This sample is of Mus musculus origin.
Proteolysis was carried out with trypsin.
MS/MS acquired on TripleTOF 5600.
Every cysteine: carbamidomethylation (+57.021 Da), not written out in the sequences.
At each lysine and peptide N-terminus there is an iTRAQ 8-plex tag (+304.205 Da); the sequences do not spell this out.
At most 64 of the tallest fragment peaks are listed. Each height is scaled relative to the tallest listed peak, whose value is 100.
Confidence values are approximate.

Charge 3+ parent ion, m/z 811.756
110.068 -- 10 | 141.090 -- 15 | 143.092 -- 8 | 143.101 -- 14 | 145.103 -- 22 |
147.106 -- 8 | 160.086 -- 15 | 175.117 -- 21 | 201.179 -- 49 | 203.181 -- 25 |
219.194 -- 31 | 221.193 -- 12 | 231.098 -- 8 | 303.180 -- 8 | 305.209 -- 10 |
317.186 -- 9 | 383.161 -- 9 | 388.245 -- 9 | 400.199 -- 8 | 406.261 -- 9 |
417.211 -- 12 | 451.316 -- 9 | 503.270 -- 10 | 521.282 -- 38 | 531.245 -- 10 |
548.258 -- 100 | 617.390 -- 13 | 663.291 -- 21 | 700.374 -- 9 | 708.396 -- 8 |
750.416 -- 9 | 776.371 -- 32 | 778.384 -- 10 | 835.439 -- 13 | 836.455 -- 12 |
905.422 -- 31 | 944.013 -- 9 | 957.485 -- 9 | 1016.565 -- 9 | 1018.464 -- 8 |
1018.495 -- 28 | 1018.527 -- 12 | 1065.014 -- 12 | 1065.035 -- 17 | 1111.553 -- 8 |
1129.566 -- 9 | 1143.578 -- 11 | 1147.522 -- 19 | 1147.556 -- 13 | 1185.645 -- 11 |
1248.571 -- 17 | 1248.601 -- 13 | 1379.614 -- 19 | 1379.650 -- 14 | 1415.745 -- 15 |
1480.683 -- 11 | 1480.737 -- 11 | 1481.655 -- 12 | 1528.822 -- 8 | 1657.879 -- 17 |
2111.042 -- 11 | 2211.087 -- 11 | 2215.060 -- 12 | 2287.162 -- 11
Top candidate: TDKTMTELEIDMNQR - very high, 99%
Formula: C87[13C]14H173N27[15N]2O35S2
Calculated mass: 2432.2501 Da
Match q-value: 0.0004
Protein match: Ubiquitin carboxyl-terminal hydrolase 5 (Usp5, P56399)
Species: Mus musculus
What each peak is: 175.117: y1 | 231.098: int(TE) | 303.180: y2 | 400.199: y3-NH3 | 406.261: b1 | 503.270: b2-H2O | 521.282: b2 | 548.258: y4 | 663.291: y5 | 708.396: b7^2+ | 776.371: y6 | 905.422: y7 | 1018.495: y8 | 1147.556: y9 | 1248.601: y10 | 1379.614: y11 | 1415.745: b7 | 1480.683: y12 | 1528.822: b8 | 1657.879: b9